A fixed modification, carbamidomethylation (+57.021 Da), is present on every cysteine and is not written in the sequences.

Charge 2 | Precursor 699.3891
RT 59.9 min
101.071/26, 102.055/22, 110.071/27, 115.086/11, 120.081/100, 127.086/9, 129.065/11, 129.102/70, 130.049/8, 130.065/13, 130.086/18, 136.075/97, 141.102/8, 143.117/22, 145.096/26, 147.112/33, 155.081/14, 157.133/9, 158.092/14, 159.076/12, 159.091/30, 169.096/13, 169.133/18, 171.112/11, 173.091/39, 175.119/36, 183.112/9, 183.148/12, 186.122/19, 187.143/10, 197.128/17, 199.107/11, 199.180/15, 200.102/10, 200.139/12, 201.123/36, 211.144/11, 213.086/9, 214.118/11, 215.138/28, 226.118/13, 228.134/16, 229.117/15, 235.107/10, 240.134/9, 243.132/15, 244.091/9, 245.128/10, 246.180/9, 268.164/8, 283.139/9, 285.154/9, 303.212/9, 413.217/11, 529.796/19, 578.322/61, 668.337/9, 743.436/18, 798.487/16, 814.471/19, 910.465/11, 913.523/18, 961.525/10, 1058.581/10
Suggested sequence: ELPPFAPELSAVK (confidence 99%)
Formula: C66H104N14O19; Theoretical neutral mass: 1396.7602 Da; Bond coverage: 7 of 12; Protein: Uncharacterized protein (PTTT1_LOCUS31991, A0A8J9TQY4); Position in protein: 75-87; Protein's organism: Phaeodactylum tricornutum; Measured neutral mass: 1396.764 Da; Order taken from the database: E1-L2, P7-A11
Peak labels: 147.112 y1 +K, 246.180 y2 +V, 743.436 y7, 814.471 y8 +A, 961.525 y9 +F, 1058.581 y10 +P, 529.796 y10++, 578.322 y11++ +P, 243.132 b2 +EL, 129.102 y1-H2O, 130.086 y1-NH3, 102.055 a1, 215.138 a2, 413.217 int. PPFA, 120.081 immonium F

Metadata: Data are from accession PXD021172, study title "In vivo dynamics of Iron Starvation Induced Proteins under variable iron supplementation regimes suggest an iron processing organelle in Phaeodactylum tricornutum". Sample organism: Phaeodactylum tricornutum. Sample conditions: material: cells. Proteins were subjected to digestion with trypsin. The measurements were made on Q Exactive Plus.